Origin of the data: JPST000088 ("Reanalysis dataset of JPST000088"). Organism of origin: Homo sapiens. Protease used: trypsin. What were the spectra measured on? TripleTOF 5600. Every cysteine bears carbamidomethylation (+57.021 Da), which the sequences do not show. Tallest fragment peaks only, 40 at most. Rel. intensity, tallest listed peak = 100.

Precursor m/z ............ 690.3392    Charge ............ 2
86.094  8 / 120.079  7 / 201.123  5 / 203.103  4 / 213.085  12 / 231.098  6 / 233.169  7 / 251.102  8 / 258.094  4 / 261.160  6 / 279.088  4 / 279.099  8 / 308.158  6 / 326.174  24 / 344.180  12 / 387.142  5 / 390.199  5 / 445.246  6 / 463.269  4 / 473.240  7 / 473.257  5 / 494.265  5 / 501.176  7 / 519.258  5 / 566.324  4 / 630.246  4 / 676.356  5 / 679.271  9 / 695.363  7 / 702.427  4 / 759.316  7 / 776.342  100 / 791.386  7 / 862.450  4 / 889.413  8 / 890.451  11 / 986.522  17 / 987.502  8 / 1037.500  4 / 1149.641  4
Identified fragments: imm. L/I 86.094; imm. F 120.079; a2 203.103; b2-H2O 213.085; b2 231.098; b3-H2O 326.174; b3 344.180; y3 390.199; b4-H2O 473.240; int(PCEN) 501.176; y5 679.271; y7 889.413
Matches:
1. ETLFIPCENEK (0.99)
Modified residues: only the fixed ones
Elemental formula: C60H94N14O21S
Precursor mass error: +14.5 ppm
Bonds covered: 5 of 10
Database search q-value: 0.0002
Protein match: Peptide-N(4)-(N-acetyl-beta-glucosaminyl)asparagine amidase (NGLY1, Q96IV0)
Location: 478-488
Taxon: Homo sapiens
Observed mass: 1378.664 Da
Order not fixed by the main ion series: E1-T2, I5-P6, C7-E8, N9-K11